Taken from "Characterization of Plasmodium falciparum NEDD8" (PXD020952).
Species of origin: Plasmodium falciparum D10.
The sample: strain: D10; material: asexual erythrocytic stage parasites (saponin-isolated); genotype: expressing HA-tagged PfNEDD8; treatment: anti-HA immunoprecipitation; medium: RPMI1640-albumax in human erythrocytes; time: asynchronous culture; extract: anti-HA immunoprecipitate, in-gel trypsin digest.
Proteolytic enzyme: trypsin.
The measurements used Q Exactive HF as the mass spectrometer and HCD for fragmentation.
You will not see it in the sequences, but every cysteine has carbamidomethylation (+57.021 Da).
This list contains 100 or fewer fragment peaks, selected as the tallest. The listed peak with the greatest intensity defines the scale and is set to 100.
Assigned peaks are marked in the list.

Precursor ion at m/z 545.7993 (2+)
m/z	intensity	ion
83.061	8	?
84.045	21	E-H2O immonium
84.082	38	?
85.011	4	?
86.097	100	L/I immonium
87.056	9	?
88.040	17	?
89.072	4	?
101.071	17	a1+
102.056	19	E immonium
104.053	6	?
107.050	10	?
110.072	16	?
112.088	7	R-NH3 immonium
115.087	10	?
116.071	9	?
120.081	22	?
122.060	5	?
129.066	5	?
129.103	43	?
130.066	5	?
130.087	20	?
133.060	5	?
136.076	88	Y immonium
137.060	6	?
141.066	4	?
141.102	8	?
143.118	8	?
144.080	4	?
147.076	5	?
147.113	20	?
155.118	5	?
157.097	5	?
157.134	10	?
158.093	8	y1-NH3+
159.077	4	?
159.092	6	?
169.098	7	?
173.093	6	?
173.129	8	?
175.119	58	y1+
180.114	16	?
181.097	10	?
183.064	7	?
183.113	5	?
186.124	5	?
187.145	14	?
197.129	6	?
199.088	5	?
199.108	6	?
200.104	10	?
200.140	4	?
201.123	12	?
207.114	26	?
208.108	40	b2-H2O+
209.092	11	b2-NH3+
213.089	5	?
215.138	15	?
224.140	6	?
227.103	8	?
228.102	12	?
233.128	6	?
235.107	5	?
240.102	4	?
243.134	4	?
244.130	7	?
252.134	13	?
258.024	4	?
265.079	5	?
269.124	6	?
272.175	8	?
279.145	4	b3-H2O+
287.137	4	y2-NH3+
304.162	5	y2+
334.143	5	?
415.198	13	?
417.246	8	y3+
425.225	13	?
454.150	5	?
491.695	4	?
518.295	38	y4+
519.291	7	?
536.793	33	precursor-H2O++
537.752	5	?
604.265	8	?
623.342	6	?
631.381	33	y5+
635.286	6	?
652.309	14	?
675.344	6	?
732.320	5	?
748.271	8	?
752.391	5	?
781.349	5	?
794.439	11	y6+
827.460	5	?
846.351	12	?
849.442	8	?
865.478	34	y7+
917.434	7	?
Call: QPAYLTLER, probability 99%
Mods: none
Molecular formula: C49H79N13O15
Precursor error: +2.0 ppm
Matched intensity: 43%
Bonds covered: 7 of 8
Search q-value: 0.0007
Organism: Plasmodium falciparum